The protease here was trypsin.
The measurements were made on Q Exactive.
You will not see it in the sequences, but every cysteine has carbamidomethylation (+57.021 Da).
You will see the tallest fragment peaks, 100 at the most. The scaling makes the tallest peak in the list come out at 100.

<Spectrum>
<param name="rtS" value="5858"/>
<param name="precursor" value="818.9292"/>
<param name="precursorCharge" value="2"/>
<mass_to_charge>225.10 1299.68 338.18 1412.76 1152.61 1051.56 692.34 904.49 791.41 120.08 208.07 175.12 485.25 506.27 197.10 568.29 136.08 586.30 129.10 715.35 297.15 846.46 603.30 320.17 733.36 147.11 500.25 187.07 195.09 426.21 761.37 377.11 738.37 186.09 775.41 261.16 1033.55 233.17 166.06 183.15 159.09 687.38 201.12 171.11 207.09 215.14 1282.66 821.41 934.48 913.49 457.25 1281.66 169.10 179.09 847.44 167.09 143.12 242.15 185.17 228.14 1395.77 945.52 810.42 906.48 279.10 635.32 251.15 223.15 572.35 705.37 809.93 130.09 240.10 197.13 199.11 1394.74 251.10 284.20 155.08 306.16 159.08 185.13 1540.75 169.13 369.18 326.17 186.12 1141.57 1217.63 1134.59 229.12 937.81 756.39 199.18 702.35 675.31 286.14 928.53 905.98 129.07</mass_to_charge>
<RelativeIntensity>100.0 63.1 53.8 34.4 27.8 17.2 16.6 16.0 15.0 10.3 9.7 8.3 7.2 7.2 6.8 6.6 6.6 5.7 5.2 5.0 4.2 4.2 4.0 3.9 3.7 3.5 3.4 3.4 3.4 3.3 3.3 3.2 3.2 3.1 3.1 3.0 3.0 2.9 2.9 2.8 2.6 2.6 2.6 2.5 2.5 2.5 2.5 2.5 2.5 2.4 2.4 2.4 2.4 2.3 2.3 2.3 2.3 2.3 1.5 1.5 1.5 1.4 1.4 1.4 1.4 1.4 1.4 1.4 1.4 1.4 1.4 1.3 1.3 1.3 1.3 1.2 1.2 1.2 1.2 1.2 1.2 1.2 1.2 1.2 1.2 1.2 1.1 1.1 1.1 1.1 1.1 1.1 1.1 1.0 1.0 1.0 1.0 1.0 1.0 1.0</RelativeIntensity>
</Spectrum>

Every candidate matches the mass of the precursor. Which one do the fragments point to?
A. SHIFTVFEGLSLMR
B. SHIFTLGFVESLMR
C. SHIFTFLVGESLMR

Candidate C.

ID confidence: 99%
Interpreted peaks: y1 at 175.12 | y2 at 306.16 | y4 at 506.27 | y5 at 635.32 | y6 at 692.34 | y7 at 791.41 | y8 at 904.49 | y9 at 1051.56 | y10 at 1152.61 | y11 at 1299.68 | y12 at 1412.76 | y13(2+) at 775.41 | b2 at 225.10 | b3 at 338.18 | b4 at 485.25 | b5 at 586.30 | b6 at 733.36 | b7 at 846.46 | b8 at 945.52 | y6-NH3 at 675.31 | y9-H2O at 1033.55 | y10-H2O at 1134.59 | y11-H2O at 1281.66 | y11-NH3 at 1282.66 | y12-H2O at 1394.74 | b2-H2O at 207.09 | b3-H2O at 320.17 | b5-H2O at 568.29 | b6-H2O at 715.35 | a2 at 197.10 | a4 at 457.25 | a6 at 705.37 | parent-NH3(2+) at 810.42 | int(GE-CO) at 159.08 | int(GE) at 187.07 | int(SL) at 201.12 | int(HI-CO) at 223.15 | int(IF-CO) at 233.17 | int(HI) at 251.15 | int(IF) at 261.16 | int(VGE) at 286.14 | immonium F at 120.08